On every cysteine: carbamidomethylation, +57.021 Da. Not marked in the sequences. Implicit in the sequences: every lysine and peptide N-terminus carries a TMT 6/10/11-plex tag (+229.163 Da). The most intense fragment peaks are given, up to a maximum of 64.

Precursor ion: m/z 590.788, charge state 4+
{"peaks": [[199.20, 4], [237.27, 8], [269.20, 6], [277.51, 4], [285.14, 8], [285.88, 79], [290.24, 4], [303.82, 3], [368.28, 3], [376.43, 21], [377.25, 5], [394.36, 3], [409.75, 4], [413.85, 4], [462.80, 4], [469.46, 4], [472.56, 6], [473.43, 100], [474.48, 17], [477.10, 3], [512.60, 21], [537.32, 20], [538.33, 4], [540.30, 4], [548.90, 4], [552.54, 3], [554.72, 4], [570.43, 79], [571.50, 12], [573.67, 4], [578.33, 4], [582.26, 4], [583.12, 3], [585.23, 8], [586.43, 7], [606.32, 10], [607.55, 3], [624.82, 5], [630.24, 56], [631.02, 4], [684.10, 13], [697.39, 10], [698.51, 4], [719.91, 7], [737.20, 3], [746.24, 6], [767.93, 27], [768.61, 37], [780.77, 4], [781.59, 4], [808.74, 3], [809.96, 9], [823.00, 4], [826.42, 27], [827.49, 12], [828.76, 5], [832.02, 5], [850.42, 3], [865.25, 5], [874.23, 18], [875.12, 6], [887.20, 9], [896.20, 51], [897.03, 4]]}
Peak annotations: y1 (376.43) | y2 (473.43) | y2^2+ (237.27) | y3 (570.43) | y3^2+ (285.88) | y11^2+ (684.10) | y13^2+ (767.93) | b2 (537.32) | b3 (697.39) | b4 (826.42) | b14^2+ (896.20) | b14-H2O^2+ (887.20) | y2 13C (474.48) | b2 13C (538.33) | y3 13C (571.50) | b3 13C (698.51) | b4 13C (827.49)
Potential peptides:
1) FCCEPAGGLTSLTEPPK + a calcium ion in place of two protons (+37.947 Da) (site open) [90%]
Protein's organism: Mus musculus
Measured neutral mass: 2359.123 Da

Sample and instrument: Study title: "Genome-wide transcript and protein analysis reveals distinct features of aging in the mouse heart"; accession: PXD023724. Organism: Mus musculus. Enzymatic digestion was performed using trypsin. Fragmentation: CID; instrument: Orbitrap Fusion. Fragment tolerance: 0.5 m/z.